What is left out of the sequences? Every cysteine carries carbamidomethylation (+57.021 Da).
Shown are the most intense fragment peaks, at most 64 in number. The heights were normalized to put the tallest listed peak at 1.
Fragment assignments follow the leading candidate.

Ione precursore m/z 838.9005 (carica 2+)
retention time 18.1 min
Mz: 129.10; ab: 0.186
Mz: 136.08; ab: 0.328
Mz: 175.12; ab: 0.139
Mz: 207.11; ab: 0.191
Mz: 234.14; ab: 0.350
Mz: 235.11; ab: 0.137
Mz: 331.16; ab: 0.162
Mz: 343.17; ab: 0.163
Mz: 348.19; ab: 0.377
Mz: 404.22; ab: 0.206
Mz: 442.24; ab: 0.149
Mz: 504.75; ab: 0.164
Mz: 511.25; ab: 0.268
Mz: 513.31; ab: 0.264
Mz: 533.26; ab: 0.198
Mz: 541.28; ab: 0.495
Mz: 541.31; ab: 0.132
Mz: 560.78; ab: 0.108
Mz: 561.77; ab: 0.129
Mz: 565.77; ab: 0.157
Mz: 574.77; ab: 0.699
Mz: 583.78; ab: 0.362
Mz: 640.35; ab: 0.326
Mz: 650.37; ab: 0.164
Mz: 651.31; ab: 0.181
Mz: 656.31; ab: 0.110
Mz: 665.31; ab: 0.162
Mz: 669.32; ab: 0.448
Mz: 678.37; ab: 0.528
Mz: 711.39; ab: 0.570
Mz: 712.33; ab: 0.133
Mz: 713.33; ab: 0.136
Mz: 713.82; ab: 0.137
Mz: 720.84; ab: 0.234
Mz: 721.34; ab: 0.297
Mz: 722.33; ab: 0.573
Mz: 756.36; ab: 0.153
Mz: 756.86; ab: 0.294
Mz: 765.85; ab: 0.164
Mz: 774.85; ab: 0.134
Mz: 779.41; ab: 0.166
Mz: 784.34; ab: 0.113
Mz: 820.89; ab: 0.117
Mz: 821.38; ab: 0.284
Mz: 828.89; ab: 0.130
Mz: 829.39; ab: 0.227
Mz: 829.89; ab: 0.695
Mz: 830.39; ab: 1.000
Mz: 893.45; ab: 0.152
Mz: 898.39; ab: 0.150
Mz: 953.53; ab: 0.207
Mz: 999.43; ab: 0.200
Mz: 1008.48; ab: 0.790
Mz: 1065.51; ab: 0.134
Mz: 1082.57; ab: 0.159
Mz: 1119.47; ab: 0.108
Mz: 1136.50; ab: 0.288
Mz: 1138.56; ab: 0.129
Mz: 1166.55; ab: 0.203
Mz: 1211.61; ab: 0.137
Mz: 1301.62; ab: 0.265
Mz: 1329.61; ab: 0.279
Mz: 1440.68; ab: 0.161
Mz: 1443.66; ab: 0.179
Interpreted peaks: 129.10 [y1-H2O], 136.08 [immonium Y], 234.14 [y2], 331.16 [y3-NH3], 343.17 [b3], 348.19 [y3], 442.24 [b4], 504.75 [b9 2+], 511.25 [y4], 513.31 [a5], 533.26 [b10 2+], 541.31 [b5], 574.77 [b11-H2O 2+], 583.78 [b11 2+], 650.37 [a6], 651.31 [y6-H2O], 656.31 [b12-H2O 2+], 665.31 [b12 2+], 669.32 [y6], 678.37 [b6], 713.33 [b13-H2O 2+], 713.82 [b13-NH3 2+], 722.33 [b13 2+], 765.85 [b14 2+], 779.41 [b7], 784.34 [y7], 829.89 [prec-H2O 2+], 830.39 [prec-NH3 2+], 893.45 [b8], 898.39 [y8], 999.43 [y9], 1008.48 [b9], 1065.51 [b10], 1119.47 [y10-NH3], 1136.50 [y10], 1138.56 [a11], 1166.55 [b11], 1301.62 [a12], 1329.61 [b12], 1443.66 [b13]
Possible peptides:
1) RGEVVHTNDGTYNSK 0.99
Monoisotopic mass: 1675.7914 Da | Matched intensity: 69%

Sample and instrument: Sample species: Prevotella intermedia ATCC 25611 = DSM 20706. Recorded for this sample: strain: ATCC 25611. Proteins were cut into peptides with trypsin. Measured on Orbitrap Fusion Lumos.